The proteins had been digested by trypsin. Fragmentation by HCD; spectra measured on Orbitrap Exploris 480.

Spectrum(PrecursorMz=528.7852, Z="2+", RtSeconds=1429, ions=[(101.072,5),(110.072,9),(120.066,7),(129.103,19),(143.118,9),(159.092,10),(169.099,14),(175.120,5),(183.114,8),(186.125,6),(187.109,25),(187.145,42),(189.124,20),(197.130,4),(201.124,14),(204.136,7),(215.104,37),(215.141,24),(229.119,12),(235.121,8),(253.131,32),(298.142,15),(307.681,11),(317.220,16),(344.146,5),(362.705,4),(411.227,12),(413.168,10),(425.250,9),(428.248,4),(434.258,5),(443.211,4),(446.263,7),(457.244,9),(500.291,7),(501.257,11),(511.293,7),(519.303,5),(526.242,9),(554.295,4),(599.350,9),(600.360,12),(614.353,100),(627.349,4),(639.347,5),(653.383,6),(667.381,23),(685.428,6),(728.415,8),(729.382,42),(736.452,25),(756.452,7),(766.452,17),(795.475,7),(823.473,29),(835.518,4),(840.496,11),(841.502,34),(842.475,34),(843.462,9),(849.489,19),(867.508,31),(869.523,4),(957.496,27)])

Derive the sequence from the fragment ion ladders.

Precursor m/z 528.7852 at 2+ works out to 1055.556 Da neutral mass.

y series | from C-terminus | start H2O + H+ (19.018):
y2 204.136: +185.118 = a gap consistent with G + K
y3 317.220: +113.084 = L/I
y4 446.263: +129.043 = E
y6 614.353: +168.090 = a gap consistent with A + P
y7 729.382: +115.029 = D
y8 842.475: +113.093 = L/I
y9 957.496: +115.021 = D
Whole peptide (MH+) minus the last y ion: 99.07 = V

For the b series, read from the N-terminus and start from a proton (1.007):
b2 215.104: +214.097 = a gap consistent with D + V
b4 443.211: +228.107 = a gap consistent with D + L/I, or E + V, or M + P

Partial sequence: VDLD[gap 168.090]EL[gap 185.118]. Each L may be isoleucine.

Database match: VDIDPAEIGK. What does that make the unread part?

168.090 Da is PA, whose residues add up to 168.090.
185.118 Da is GK, whose residues add up to 185.116.
The whole peptide comes to 1055.550 Da, against 1055.556 measured.

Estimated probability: 0.99
Fragment ions: y6+ at 614.353; y7+ at 729.382; b2+ at 215.104; y8+ at 842.475; y9+ at 957.496; a2+ at 187.109; y1-H2O+ at 129.103; y3+ at 317.220; int. PAE at 298.142; int. PAEI at 411.227; y6++ at 307.681; int. DPAE at 413.168; y4+ at 446.263; y2+ at 204.136; y2-H2O+ at 186.125; int. DID at 344.146; y4-H2O+ at 428.248; b4+ at 443.211